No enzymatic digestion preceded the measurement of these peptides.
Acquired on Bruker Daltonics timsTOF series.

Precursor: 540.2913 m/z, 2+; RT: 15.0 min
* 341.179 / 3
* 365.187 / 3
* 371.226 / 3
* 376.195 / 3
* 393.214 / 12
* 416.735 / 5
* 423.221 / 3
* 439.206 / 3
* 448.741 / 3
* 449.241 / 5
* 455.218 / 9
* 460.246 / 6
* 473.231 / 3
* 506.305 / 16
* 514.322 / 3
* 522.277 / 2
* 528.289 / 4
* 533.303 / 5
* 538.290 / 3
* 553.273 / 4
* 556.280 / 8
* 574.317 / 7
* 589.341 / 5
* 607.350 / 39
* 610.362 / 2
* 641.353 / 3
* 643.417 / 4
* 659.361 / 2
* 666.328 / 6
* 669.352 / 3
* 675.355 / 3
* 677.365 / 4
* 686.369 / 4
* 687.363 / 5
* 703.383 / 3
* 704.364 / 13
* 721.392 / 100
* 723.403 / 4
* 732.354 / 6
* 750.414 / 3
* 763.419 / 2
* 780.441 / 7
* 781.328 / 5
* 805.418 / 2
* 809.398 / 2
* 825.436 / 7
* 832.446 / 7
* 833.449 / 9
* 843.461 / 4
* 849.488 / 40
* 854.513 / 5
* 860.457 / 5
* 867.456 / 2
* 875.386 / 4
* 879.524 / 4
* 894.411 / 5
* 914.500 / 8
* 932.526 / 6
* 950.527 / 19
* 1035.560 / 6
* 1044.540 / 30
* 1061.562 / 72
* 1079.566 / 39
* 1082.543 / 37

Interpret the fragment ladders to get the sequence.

The precursor's neutral mass is 1078.568 Da, given m/z 540.2913 and charge 2+.

y series from the C-terminal end, starting value H2O + H+ (19.018):
y? 506.305: +487.287 = a gap (residues unknown)
y? 607.350: +101.045 = T
y? 721.392: +114.042 = N
y? 849.488: +128.096 = K
y? 950.527: +101.039 = T
Subtract the last y ion from the whole peptide (MH+): 129.05 = E

b series, N-terminal residue first, counted from a proton (1.007):
b? 473.231: +472.224 = a gap (residues unknown)
b? 687.363: +214.132 = tentatively L/I + T, order unknown
b? 843.461: +156.098 = R
b? 914.500: +71.039 = A
From: last b ion; to: whole peptide (MH+ - H2O); difference: 147.06 = F

Across the two ladders, b 687.363 to the complement of y 506.305: 113.09 = L/I

Result: ETKNTLRAF, 1078.577 Da (calculated). The mass differences alone cannot distinguish L from I.

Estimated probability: 0.99
Fragment assignments: 341.18 = b_3-18, 376.20 = y_3-17, 416.74 = y_7-17^2, 448.74 = b_8-18^2, 449.24 = b_8-17^2, 455.22 = b_4-18, 473.23 = b_4, 506.31 = y_4, 589.34 = y_5-18, 607.35 = y_5, 659.36 = a_6, 669.35 = b_6-18, 687.36 = b_6, 703.38 = y_6-18, 704.36 = y_6-17, 721.39 = y_6, 843.46 = b_7, 849.49 = y_7, 914.50 = b_8, 932.53 = y_8-18, 950.53 = y_8, 1079.57 = precursor